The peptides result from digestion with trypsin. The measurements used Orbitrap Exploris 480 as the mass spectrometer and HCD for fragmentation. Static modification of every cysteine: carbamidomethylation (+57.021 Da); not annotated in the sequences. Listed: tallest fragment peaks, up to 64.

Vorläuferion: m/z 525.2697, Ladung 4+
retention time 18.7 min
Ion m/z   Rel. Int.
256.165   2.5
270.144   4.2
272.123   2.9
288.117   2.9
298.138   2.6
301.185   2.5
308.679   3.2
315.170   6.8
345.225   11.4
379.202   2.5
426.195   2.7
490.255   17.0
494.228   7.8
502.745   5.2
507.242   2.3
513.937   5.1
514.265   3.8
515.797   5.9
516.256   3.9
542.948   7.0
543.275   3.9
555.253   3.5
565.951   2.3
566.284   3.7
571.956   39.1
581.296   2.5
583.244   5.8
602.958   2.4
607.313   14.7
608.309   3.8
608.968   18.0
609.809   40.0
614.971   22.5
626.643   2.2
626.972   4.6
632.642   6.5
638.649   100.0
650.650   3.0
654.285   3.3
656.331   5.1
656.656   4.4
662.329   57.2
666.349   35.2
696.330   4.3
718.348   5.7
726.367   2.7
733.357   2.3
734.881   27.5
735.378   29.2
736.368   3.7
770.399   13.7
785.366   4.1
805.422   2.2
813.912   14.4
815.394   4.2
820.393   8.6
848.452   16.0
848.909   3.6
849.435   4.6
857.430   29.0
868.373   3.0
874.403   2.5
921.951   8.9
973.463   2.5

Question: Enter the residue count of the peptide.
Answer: A total of 20 residues.

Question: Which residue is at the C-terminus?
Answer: It is arginine (R).

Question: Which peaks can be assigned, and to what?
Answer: 638.65 y(18)+++; 662.33 y(19)+++; 609.81 y(11)++; 571.96 y(16)+++; 666.35 y(12)++; 735.38 y(13)++ 13C; 857.43 y(16)++; 734.88 y(13)++; 614.97 y(17)+++; 490.26 y(13)+++; 813.91 y(15)++; 770.40 y(14)++; 345.23 y(3); 921.95 y(17)++; 542.95 y(15)+++; 513.94 y(14)+++; 815.39 y(7)-NH3; 848.91 y(16)-NH3++; 308.68 y(5)++; 272.12 int(AAE); 288.12 int(AES); 726.37 y(13)-NH3++; 256.17 b(3); 581.30 y(10)++

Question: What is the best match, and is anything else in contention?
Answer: LAAESSAHIGDLTSERDGLR
P(correct): 99%

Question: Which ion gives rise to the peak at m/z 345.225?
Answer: The identity of the m/z 345.225 peak is y(3): the last 3 residues (GLR), charge 1+.

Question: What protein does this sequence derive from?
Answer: Adventurous-gliding motility protein Z (aglZ, Q1D823), residues 873 to 892.

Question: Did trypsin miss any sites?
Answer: Yes: after R16 (1 in all).

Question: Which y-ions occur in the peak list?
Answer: y3, y5, y10, y11, y12, y13, y14, y15, y16, y17, y18 and y19.